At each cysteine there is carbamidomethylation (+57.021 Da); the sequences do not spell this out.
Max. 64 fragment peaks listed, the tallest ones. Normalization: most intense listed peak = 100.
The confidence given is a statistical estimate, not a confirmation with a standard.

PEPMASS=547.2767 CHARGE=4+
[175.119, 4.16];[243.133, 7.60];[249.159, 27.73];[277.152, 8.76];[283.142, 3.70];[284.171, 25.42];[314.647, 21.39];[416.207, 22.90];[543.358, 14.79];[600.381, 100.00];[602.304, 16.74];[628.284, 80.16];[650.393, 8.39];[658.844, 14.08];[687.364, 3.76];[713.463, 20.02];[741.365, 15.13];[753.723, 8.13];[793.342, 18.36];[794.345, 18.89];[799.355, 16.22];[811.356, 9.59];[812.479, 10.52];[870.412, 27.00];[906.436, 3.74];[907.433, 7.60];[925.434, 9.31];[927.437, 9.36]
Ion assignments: 284.171 y2 | 799.355 y7 | 602.304 y10²⁺ | 658.844 y11²⁺ | 416.207 b3 | 628.284 b5 | 314.647 b5²⁺ | 741.365 b6 | 870.412 b7 | 243.133 int IE | 249.159 int IY-CO | 277.152 int IY
Proposed sequence: MRQPDIEIYLKDADVDHK
Reliability: probable
Modifications: none
Mass error: -2.8 ppm
Share of listed intensity explained: 53%
Bond coverage: 7 of 17
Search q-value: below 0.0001
Protein match: Uncharacterized protein (PP_1523, Q88MP7)
Species: Pseudomonas putida
Precursor neutral mass: 2185.078 Da

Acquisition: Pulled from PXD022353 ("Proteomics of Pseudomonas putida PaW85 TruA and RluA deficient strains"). The sample is from Pseudomonas putida KT2440. Recorded for this sample: strain: PaW85 (KT2440 isogenic); material: whole cells; genotype: rluA deletion; medium: M9 glucose + casamino acids; time: mid-log phase. Digestion: trypsin. MS used: LTQ Orbitrap XL.